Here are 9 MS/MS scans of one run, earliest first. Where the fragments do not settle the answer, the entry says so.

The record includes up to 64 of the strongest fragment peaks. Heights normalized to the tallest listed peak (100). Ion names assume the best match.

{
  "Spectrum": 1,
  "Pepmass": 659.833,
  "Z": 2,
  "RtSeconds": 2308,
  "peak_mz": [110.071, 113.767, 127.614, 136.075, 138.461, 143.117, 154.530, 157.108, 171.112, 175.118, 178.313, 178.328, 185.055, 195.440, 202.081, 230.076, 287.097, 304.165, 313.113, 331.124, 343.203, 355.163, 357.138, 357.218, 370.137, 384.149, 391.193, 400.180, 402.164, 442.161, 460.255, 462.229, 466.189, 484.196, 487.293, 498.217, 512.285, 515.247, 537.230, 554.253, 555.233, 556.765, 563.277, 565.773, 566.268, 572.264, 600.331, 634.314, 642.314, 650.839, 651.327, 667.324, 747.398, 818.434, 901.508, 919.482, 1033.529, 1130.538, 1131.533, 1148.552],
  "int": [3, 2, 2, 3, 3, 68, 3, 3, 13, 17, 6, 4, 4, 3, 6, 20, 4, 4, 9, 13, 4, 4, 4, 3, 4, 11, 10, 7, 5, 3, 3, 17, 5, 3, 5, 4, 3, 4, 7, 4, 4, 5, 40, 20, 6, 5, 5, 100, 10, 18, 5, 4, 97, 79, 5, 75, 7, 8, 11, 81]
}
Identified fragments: a2 143.117 | y1-H2O 157.108 | b2 171.112 | y1 175.118 | int. DN-CO 202.081 | int. DN 230.076 | int. DNT-H2O 313.113 | int. DNT 331.124 | y3 391.193 | b4 400.180 | int. DNTA 402.164 | y4 462.229 | b6-H2O 554.253 | y5 563.277 | y11-H2O++ 565.773 | y11-NH3++ 566.268 | b6 572.264 | y6 634.314 | y7 747.398 | y8 818.434 | y9 919.482 | y10 1033.529 | y11-H2O 1130.538 | y11-NH3 1131.533 | y11 1148.552
Matches:
  GIDNTALATASER (0.99)
Modifications: none
Molecular formula: C53H91N17O22
Calculated monoisotopic mass: 1317.6525 Da
Measured neutral mass: 1317.651 Da
Order not shown by the fragments: G1-I2, S11-E12

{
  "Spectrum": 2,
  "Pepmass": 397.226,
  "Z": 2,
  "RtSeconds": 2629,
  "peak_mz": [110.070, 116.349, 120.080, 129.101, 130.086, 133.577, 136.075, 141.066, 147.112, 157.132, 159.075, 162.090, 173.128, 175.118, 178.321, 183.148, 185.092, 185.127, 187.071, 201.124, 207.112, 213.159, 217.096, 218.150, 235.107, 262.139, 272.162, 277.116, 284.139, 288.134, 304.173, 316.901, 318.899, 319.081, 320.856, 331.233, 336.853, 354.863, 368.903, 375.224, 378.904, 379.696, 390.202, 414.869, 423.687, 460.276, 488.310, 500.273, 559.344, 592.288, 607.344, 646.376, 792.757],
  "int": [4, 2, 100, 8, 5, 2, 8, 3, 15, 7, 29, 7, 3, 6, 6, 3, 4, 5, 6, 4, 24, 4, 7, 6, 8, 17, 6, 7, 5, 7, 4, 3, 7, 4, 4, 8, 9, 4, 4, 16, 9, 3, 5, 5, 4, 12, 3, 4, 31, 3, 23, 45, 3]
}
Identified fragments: F immonium 120.080 | y1-H2O 129.101 | y1-NH3 130.086 | int. SA-H2O 141.066 | y1 147.112 | int. AI-CO 157.132 | int. SA 159.075 | int. AI 185.127 | a2 207.112 | b2-H2O 217.096 | b2 235.107 | y2 262.139 | int. SAI 272.162 | b3-H2O 288.134 | y3 375.224 | y4 488.310 | y5 559.344 | y6 646.376
Matches:
  FSAILDK (0.98)
Modifications: none
Molecular formula: C37H60N8O11
Calculated monoisotopic mass: 792.4382 Da
Measured neutral mass: 792.437 Da
Order not shown by the fragments: none

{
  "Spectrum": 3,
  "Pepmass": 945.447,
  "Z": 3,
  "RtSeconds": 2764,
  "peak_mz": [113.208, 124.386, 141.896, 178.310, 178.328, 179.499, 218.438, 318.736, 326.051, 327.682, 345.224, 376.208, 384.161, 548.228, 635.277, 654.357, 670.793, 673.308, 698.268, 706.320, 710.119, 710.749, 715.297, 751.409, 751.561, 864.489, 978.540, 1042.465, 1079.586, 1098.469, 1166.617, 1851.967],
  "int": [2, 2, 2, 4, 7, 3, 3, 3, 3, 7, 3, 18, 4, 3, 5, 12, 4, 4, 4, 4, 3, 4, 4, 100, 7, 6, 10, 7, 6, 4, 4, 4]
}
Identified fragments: y6++ 327.682 | y3 345.224 | y7++ 376.208 | y6 654.357 | b7-NH3 698.268 | b7 715.297 | y7 751.409 | y8 864.489 | y9 978.540 | y10 1079.586 | y11 1166.617
Matches:
  QGQSEANGPTGANGAAADASTNLPPPDVAR (0.90)
Modifications: none
Molecular formula: C115H184N38O46
Calculated monoisotopic mass: 2833.3227 Da
Measured neutral mass: 2833.319 Da
Order not shown by the fragments: Q1-N7, G8-A19, P25-D27, V28-R30

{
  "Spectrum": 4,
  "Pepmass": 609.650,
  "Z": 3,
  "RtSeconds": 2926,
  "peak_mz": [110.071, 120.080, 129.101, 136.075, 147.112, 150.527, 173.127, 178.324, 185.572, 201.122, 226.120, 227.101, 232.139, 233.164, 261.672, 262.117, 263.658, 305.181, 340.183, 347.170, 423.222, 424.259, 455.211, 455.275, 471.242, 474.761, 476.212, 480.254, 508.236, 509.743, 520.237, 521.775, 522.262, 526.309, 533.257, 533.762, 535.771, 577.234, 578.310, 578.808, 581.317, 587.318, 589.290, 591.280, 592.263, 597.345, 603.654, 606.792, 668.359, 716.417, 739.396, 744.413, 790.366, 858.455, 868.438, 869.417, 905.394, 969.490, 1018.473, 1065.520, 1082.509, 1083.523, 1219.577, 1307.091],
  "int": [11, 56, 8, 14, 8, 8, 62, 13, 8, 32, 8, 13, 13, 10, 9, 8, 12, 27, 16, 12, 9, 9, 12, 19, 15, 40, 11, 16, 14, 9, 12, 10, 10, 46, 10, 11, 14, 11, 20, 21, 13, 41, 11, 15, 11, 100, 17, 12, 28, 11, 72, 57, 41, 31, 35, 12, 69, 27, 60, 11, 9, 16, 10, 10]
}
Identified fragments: F immonium 120.080 | y1-H2O 129.101 | Y immonium 136.075 | y1 147.112 | y2-NH3 201.122 | int. FN 262.117 | b5++ 263.658 | y3 305.181 | b4 455.275 | b9++ 480.254 | b5 526.309 | y10-H2O++ 533.257 | y10-H2O++ isotope 533.762 | b10-H2O++ 535.771 | b6 597.345 | y11-H2O++ 606.792 | y6 668.359 | a7 716.417 | y7 739.396 | b7 744.413 | b8 858.455 | y8 868.438 | y9 969.490 | y10-H2O 1065.520 | y10 1083.523
Matches:
  RAVQAAFNTEASYLSAK (0.99)
Modifications: none
Molecular formula: C80H127N23O26
Calculated monoisotopic mass: 1825.9323 Da
Measured neutral mass: 1825.928 Da
Order not shown by the fragments: R1-Q4, S12-L14, S15-A16
Looks chimeric with: SLLDSNLEDGR (2+, m/z 609.80): y2 232.139 | y4 476.212 | y5 589.290 | y7 790.366 | y8 905.394 | y9 1018.473

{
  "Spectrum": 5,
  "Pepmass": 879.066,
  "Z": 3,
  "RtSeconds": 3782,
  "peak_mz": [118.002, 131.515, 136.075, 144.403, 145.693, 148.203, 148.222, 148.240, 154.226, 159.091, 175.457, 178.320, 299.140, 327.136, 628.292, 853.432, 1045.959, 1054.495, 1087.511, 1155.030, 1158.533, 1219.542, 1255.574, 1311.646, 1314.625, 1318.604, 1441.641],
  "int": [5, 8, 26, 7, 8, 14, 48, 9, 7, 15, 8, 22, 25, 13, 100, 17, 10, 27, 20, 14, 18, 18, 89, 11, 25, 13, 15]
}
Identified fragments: Y immonium 136.075 | W immonium 159.091 | a2 299.140 | b2 327.136 | y10++ 628.292 | y17++ 1054.495 | y19++ 1155.030 | y9 1158.533 | y10 1255.574 | y11 1441.641
Matches:
  YYSNPDQNIVWPPEVHDYNER (0.90)
Modifications: none
Molecular formula: C119H163N31O38
Calculated monoisotopic mass: 2634.1775 Da
Measured neutral mass: 2634.176 Da
Order not shown by the fragments: S3-N4, P5-V10, P13-R21

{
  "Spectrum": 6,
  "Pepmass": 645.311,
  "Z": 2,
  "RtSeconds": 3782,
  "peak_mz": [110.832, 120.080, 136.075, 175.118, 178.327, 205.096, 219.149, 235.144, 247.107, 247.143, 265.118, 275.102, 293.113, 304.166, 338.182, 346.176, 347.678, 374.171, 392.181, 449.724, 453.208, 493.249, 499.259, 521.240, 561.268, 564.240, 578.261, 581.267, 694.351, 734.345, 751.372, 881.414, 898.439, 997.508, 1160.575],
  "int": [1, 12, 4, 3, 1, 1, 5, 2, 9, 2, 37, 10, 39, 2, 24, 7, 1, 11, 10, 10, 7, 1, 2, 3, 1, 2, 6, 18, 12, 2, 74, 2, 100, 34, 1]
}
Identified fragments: F immonium 120.080 | Y immonium 136.075 | y1 175.118 | int. FG 205.096 | int. VF-CO 219.149 | int. VF 247.143 | a2 265.118 | b2-H2O 275.102 | b2 293.113 | int. VFG 304.166 | y2 338.182 | y5++ 347.678 | b3-H2O 374.171 | b3 392.181 | y7++ 449.724 | y3 453.208 | y8++ 499.259 | b4-H2O 521.240 | y4-NH3 564.240 | b5-H2O 578.261 | y4 581.267 | y5 694.351 | y6-NH3 734.345 | y6 751.372 | y7-NH3 881.414 | y7 898.439 | y8 997.508 | y9 1160.575
Matches:
  EYVFGLQDYR (0.99)
Modifications: none
Molecular formula: C60H84N14O18
Calculated monoisotopic mass: 1288.6088 Da
Measured neutral mass: 1288.607 Da
Order not shown by the fragments: none

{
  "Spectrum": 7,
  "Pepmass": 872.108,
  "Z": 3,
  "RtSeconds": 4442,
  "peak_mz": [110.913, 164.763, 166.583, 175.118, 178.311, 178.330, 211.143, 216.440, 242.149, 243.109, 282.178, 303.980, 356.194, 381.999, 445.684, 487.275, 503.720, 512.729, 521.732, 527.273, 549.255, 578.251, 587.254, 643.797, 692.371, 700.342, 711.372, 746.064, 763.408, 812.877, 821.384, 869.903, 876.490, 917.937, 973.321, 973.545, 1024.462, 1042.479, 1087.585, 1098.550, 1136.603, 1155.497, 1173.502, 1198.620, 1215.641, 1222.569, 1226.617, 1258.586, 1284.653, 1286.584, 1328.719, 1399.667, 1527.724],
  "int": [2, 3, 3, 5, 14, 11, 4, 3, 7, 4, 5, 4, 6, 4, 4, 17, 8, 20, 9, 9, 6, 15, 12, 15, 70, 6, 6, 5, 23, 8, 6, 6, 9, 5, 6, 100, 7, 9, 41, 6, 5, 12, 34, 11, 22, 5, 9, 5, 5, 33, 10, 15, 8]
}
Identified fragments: y1 175.118 | int. PL 211.143 | int. LQ 242.149 | int. NQ 243.109 | int. PLA 282.178 | int. LQN 356.194 | y9++ 487.275 | b9-H2O++ 512.729 | b9++ 521.732 | b10-H2O++ 578.251 | b10++ 587.254 | b11++ 643.797 | y6 692.371 | b12++ 700.342 | y7 763.408 | b14-NH3++ 812.877 | b14++ 821.384 | y8 876.490 | b16-NH3++ 917.937 | y9 973.545 | y10 1087.585 | b10-H2O 1155.497 | b10 1173.502 | y11-NH3 1198.620 | y11 1215.641 | a11 1258.586 | b11 1286.584 | y12 1328.719 | b12 1399.667 | b13 1527.724
Matches:
  VM(ox)LHNQDTSMILQNPLAPGSLYR (0.85)
  VMLHNQDTSM(ox)ILQNPLAPGSLYR (0.05)
Modifications: oxidation on M2
Molecular formula: C113H184N32O35S2
Calculated monoisotopic mass: 2613.3043 Da
Measured neutral mass: 2613.302 Da
Order not shown by the fragments: V1-S9, P18-Y22

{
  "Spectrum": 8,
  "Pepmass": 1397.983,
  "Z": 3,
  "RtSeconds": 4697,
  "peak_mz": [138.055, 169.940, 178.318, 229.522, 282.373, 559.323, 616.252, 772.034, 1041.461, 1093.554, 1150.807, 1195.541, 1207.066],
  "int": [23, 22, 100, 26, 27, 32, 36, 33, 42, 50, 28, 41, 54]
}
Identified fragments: y6 559.323 | b6 616.252 | b11 1041.461 | y10 1093.554 | b13-H2O 1195.541 | y21++ 1207.066
Matches:
  DAQAETPAEGAATPVVEAAPVDEEEQTQTYEEYLAAQAAK (0.60)
Measured neutral mass: 4190.927 Da

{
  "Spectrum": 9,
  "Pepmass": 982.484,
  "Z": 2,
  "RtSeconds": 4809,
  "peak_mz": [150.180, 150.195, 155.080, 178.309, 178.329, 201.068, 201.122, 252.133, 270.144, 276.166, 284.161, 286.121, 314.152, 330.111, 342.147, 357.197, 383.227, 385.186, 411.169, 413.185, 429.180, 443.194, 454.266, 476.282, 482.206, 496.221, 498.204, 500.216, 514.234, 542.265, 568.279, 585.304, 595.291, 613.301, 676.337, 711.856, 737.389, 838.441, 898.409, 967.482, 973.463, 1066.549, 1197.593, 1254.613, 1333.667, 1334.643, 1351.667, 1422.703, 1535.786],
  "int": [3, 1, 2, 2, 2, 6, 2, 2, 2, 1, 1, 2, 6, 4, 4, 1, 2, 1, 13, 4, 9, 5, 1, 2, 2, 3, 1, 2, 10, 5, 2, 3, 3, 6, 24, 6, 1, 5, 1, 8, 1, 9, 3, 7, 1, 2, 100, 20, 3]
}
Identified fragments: int. PG 155.080 | b2 201.122 | y2 276.166 | int. PGM 286.121 | int. C(nem)I-CO 314.152 | int. TC(nem) 330.111 | int. C(nem)I 342.147 | b3-H2O 411.169 | int. C(nem)IA 413.185 | b3 429.180 | int. TC(nem)I 443.194 | y4 476.282 | int. TC(nem)IA 514.234 | b4 542.265 | a5 585.304 | b5-H2O 595.291 | b5 613.301 | y12++ 676.337 | y13++ 711.856 | y6 737.389 | y7 838.441 | b8 898.409 | y8 967.482 | y9 1066.549 | y10 1197.593 | y11 1254.613 | y12-H2O 1333.667 | y12-NH3 1334.643 | y12 1351.667 | y13 1422.703 | y14 1535.786
Matches:
  VTC(nem)IAPGMVETNFSITR (0.99)
Modifications: N-ethylmaleimide on C3
Molecular formula: C85H138N22O27S2
Calculated monoisotopic mass: 1962.9543 Da
Measured neutral mass: 1962.953 Da
Order not shown by the fragments: V1-T2, N12-F13, S14-I15, T16-R17

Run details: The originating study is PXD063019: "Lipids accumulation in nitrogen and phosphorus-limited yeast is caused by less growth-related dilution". Species listed for the study: Yarrowia lipolytica and Rhodotorula toruloides. Recorded for this sample: strain: IFO0880; material: cells; method: label-free data-dependent acquisition, Orbitrap Fusion Lumos. The enzyme used for digestion was trypsin. Frag. method: HCD.